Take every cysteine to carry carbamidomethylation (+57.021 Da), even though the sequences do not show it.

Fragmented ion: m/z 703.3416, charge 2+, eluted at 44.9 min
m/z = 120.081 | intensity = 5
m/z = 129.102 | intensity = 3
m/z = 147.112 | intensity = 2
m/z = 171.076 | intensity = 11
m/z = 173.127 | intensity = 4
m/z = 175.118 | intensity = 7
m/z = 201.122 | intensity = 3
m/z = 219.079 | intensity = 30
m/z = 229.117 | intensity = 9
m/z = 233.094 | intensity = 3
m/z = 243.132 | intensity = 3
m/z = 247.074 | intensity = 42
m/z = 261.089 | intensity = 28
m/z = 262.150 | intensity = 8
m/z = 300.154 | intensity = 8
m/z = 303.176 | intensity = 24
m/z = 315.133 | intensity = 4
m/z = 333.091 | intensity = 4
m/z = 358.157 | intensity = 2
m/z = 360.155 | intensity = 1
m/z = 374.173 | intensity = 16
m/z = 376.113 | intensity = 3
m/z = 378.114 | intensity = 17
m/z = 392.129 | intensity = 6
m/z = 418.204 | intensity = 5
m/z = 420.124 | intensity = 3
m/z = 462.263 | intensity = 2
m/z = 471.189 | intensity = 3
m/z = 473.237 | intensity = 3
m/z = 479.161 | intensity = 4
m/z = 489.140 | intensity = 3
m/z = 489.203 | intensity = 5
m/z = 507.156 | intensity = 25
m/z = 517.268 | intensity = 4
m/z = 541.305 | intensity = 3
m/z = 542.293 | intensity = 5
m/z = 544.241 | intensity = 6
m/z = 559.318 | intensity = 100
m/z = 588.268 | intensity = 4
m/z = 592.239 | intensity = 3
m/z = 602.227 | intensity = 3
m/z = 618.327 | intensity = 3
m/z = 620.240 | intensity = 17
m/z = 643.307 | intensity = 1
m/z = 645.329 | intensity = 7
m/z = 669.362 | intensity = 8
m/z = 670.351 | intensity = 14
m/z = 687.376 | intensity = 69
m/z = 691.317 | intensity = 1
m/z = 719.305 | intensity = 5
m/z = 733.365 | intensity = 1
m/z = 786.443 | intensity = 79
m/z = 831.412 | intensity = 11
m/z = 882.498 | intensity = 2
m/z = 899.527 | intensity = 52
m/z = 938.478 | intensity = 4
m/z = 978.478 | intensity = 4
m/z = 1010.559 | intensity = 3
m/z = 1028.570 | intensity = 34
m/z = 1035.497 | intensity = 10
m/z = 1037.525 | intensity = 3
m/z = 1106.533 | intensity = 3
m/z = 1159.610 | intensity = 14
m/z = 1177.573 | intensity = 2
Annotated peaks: 219.079 (a(2)); 247.074 (b(2)); 378.114 (b(3)); 462.263 (y(5)); 489.140 (b(4)-H2O); 507.156 (b(4)); 541.305 (y(6)-H2O); 559.318 (y(6)); 602.227 (b(5)-H2O); 620.240 (b(5)); 669.362 (y(7)-H2O); 670.351 (y(7)-NH3); 687.376 (y(7)); 691.317 (a(6)); 719.305 (b(6)); 786.443 (y(8)); 882.498 (y(9)-NH3); 899.527 (y(9)); 1010.559 (y(10)-H2O); 1028.570 (y(10)); 1159.610 (y(11))
Sequences that fit: {"DMMELVQPSISGV": "90%"}
Modified residues: none
Chemical formula: C59H100N14O21S2
Calculated monoisotopic mass: 1404.6629 Da
Cleavages seen: 7 of 12
Protein match: Secretagogin (SCGN, O76038)
Species: Homo sapiens
Neutral mass: 1404.669 Da
Order not shown by the fragments: D1-M2, S9-V13

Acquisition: The sample comes from Homo sapiens. Fragmentation mode: HCD.